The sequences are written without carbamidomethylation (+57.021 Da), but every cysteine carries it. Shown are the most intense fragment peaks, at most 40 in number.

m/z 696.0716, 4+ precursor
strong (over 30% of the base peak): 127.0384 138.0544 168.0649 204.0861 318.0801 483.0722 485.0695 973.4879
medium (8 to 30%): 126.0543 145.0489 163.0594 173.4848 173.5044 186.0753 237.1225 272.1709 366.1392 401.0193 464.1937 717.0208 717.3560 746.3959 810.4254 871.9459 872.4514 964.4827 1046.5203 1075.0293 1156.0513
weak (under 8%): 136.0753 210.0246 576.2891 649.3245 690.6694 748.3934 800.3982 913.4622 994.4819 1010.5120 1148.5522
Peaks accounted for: none
Peptide matches: unidentified

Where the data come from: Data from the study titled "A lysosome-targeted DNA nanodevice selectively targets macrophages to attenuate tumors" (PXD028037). The biological material was derived from Mus musculus. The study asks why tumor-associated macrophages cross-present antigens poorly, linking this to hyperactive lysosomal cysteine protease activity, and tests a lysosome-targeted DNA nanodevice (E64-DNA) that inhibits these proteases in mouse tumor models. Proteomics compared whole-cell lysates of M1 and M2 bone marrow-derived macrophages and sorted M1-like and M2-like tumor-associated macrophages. Cells lysed in 4% sodium deoxycholate, reduced with DTT, alkylated with iodoacetamide, trypsin digested overnight, SDC removed by TFA precipitation, desalted on Oasis HLB µElution plate; LC-MS/MS on Orbitrap Fusion Lumos. The peptides come from proteins digested with trypsin. Instrument: Orbitrap Fusion Lumos (fragmentation by HCD).